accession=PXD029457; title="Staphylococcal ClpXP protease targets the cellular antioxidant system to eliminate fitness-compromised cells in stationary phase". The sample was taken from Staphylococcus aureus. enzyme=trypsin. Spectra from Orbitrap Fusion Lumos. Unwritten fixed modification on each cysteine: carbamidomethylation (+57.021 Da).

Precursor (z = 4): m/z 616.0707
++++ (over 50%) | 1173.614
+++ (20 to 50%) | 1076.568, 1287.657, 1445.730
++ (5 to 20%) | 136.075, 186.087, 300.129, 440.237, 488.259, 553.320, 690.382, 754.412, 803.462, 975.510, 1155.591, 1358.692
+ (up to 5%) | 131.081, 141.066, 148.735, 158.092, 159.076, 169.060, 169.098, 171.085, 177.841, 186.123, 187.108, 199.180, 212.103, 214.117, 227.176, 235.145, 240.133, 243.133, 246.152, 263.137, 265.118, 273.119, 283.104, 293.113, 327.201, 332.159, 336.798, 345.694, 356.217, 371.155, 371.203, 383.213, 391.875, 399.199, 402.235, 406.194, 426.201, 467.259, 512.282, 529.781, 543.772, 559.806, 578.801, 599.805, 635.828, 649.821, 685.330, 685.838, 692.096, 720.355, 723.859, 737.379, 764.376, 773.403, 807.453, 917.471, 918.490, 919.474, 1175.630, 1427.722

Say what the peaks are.
246.15 y2 +AR
383.21 y3 +H
440.24 y4 +G
553.32 y5 +I
690.38 y6 +H
345.69 y6^2
803.46 y7 +L
402.24 y7^2
918.49 y8 +D
975.51 y9 +G
488.26 y9^2
1076.57 y10 +T
1173.61 y11 +P
391.88 y11^3
1287.66 y12 +N
1358.69 y13 +A
1445.73 y14 +S
186.09 b2 +GQ
300.13 b3 +N
399.20 b4 +V
512.28 b5 +L
754.41 b7 +LE
917.47 b8 +Y
529.78 y10-H2O^2
1155.59 y11-H2O
578.80 y11-NH3^2
1427.72 y14-H2O
169.06 b2-NH3
283.10 b3-NH3
737.38 b7-NH3
158.09 a2
371.20 a4
131.08 internal-SA-CO
141.07 internal-SA-H2O
159.08 internal-SA
169.10 internal-VS-H2O
186.12 internal-NV-CO
187.11 internal-VS
199.18 internal-LL-CO
212.10 internal-NP
214.12 internal-NV
227.18 internal-LL
235.15 internal-YV-CO
243.13 internal-LE
263.14 internal-YV
265.12 internal-EY-CO
273.12 internal-SAN
293.11 internal-EY
327.20 internal-NVL
356.22 internal-LLE
371.16 internal-PTGD
136.08 Y immonium

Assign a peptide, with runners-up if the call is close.
  GQNVLLEYVSANPTGDLHIGHAR	almost certain

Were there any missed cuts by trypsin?
None.

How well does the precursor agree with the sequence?
The mass error is +1.1 ppm, as the calculated m/z is 616.0700.